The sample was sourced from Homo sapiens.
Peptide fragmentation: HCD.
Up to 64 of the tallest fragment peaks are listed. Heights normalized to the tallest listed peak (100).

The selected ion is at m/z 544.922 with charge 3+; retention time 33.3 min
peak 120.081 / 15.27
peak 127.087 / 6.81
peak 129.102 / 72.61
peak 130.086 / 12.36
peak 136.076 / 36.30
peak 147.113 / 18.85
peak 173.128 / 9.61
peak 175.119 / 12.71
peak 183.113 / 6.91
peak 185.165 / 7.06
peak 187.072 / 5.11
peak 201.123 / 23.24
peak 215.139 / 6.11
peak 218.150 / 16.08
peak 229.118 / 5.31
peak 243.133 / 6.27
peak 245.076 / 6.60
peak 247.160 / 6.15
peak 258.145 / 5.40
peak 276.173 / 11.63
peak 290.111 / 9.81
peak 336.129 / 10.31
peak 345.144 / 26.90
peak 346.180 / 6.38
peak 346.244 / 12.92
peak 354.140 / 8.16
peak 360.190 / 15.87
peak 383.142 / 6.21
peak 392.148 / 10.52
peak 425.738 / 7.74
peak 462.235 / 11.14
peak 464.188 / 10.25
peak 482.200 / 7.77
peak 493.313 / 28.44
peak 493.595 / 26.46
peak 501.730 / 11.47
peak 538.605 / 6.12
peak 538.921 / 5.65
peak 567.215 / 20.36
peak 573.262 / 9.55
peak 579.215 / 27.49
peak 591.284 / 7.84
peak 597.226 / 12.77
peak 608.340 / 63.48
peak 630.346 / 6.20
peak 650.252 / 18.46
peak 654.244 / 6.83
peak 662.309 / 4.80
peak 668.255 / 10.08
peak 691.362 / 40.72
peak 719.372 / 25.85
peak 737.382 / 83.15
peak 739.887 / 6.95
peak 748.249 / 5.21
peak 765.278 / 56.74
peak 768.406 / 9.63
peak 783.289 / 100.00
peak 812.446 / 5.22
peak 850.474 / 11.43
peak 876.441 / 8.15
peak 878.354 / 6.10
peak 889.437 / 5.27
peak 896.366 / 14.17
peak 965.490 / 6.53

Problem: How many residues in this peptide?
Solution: The peptide is 14 residues long.

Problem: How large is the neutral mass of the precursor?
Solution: Evaluating 3 × (m/z − 1.00728) gives 1631.744 Da.

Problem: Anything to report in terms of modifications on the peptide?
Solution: No, none.

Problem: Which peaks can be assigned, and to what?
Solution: 147.113 [y1 +K], 218.150 [y2 +A], 346.244 [y3 +K], 493.313 [y4 +F], 247.160 [y4 2+], 608.340 [y5 +D], 737.382 [y6 +E], 850.474 [y7 +I], 425.738 [y7 2+], 965.490 [y8 +D], 354.140 [b3 +ESH], 482.200 [b4 +Q], 597.226 [b5 +D], 783.289 [b7 +AD], 392.148 [b7 2+], 896.366 [b8 +I], 129.102 [y1-H2O], 130.086 [y1-NH3], 201.123 [y2-NH3], 719.372 [y6-H2O], 360.190 [y6-H2O 2+], 336.129 [b3-H2O], 464.188 [b4-H2O], 579.215 [b5-H2O], 290.111 [b5-H2O 2+], 650.252 [b6-H2O], 765.278 [b7-H2O], 383.142 [b7-H2O 2+], 878.354 [b8-H2O], 538.921 [parent-H2O 3+], 187.072 [internal-DA], 215.139 [internal-IE-CO], 229.118 [internal-DI], 243.133 [internal-IE], 245.076 [internal-ED], 462.235 [internal-DFKA], 120.081 [imm. F]

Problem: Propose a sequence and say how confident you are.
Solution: ESHQDADIEDFKAK
Match probability: 0.99

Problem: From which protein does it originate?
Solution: Endoplasmic reticulum chaperone BiP (HSPA5, P11021), residues 606 to 619.

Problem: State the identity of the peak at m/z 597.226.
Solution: The m/z 597.226 peak is b5, meaning the first 5 residues (ESHQD), charge 1+.